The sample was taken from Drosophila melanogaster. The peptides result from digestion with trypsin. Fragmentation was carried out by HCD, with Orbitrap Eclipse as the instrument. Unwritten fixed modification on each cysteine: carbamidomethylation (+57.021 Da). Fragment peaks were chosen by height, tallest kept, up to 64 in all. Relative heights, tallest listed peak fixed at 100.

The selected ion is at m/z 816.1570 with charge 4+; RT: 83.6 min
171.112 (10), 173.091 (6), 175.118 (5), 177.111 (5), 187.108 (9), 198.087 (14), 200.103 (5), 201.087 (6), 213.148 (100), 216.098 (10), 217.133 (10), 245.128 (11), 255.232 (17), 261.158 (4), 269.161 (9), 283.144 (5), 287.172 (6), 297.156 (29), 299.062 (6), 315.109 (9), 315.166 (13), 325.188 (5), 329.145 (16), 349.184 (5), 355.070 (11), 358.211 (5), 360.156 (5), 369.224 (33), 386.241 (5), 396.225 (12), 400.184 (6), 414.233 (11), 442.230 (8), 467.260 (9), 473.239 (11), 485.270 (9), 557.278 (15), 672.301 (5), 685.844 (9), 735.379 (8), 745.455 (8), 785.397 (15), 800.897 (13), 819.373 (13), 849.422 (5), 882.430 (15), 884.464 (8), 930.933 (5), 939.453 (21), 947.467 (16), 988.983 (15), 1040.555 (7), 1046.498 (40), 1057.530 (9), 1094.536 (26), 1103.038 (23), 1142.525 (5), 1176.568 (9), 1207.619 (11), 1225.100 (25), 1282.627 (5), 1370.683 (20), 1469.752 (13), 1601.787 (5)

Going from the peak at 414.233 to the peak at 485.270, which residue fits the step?
Observed difference: 71.037. Matching residue: alanine (A). Residue mass: 71.037.

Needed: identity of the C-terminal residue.
Residue: arginine (R).

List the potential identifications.
GASVVAVNDPFIDVNYMVYLFKFDSTHGR
Estimated probability: 99%

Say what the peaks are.
1046.498 [y17++]; 297.156 [b4-H2O]; 1094.536 [y9]; 1225.100 [y20++]; 1103.038 [y18++]; 939.453 [y15++]; 1370.683 [y11]; 947.467 [y8]; 329.145 [VND internal]; 882.430 [y14++]; 557.278 [y5]; 988.983 [y16++]; 198.087 [b3-H2O]; 819.373 [y7]; 1469.752 [y12]; 800.897 [y13++]; 315.166 [b4]; 396.225 [b5-H2O]; 414.233 [b5]; 1207.619 [y10]; 245.128 [PF internal]; 473.239 [DPFI internal]; 217.133 [PF-CO internal]; 171.112 [VA internal]; 216.098 [b3]; 1176.568 [y19++]; 685.844 [y11++]; 467.260 [b6-H2O]; 187.108 [SV internal]; 485.270 [b6]; 1057.530 [b11]; 442.230 [IDVN internal]; 735.379 [y12++]; 287.172 [a4]; 400.184 [AVND internal]; 672.301 [y6]; 175.118 [y1]; 358.211 [PFI internal]; 386.241 [a5]; 930.933 [y15-NH3++]; 360.156 [DPF internal]; 261.158 [FI internal]